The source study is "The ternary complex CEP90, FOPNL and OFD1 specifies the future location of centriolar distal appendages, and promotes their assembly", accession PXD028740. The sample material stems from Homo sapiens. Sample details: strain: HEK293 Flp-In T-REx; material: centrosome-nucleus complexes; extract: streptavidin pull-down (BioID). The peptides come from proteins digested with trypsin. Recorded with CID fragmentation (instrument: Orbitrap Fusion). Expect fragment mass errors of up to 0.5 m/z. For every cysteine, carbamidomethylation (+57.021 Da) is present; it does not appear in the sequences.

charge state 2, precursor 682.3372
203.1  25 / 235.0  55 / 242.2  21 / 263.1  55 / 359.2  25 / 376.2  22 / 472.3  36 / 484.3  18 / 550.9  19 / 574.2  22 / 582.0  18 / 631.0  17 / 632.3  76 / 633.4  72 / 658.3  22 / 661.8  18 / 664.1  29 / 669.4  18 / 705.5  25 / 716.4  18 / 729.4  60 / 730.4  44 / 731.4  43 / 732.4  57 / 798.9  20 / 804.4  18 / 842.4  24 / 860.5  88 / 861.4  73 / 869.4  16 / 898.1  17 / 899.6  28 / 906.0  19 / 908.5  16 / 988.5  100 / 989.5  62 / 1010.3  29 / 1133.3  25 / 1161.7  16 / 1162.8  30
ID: DFLQEVCLRPS
Confidence: 99%
PTMs: only the fixed ones
Molecular formula: C59H94N16O19S
Calculated monoisotopic mass: 1362.6602 Da
Precursor mass error: -0.2 ppm
Explained intensity: 49%
Backbone bonds with an ion: 8 of 10
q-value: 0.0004
Protein: Bromodomain adjacent to zinc finger domain protein 2A (BAZ2A, Q9UIF9)
Location: 1474-1484
Neutral mass: 1362.660 Da
Order taken from the database: D1-F2, P10-S11
Interpreted peaks:
203.1  25 (y2) / 235.0  55 (a2) / 242.2  21 (n/a) / 263.1  55 (b2) / 359.2  25 (y3) / 376.2  22 (b3) / 472.3  36 (y4) / 484.3  18 (n/a) / 550.9  19 (n/a) / 574.2  22 (n/a) / 582.0  18 (n/a) / 631.0  17 (n/a) / 632.3  76 (y5) / 633.4  72 (n/a) / 658.3  22 (n/a) / 661.8  18 (n/a) / 664.1  29 (n/a) / 669.4  18 (n/a) / 705.5  25 (n/a) / 716.4  18 (n/a) / 729.4  60 (n/a) / 730.4  44 (n/a) / 731.4  43 (y6) / 732.4  57 (b6) / 798.9  20 (n/a) / 804.4  18 (n/a) / 842.4  24 (y7-H2O) / 860.5  88 (y7) / 861.4  73 (n/a) / 869.4  16 (n/a) / 898.1  17 (n/a) / 899.6  28 (n/a) / 906.0  19 (n/a) / 908.5  16 (n/a) / 988.5  100 (y8) / 989.5  62 (y8 isotope) / 1010.3  29 (n/a) / 1133.3  25 (n/a) / 1161.7  16 (b9) / 1162.8  30 (n/a)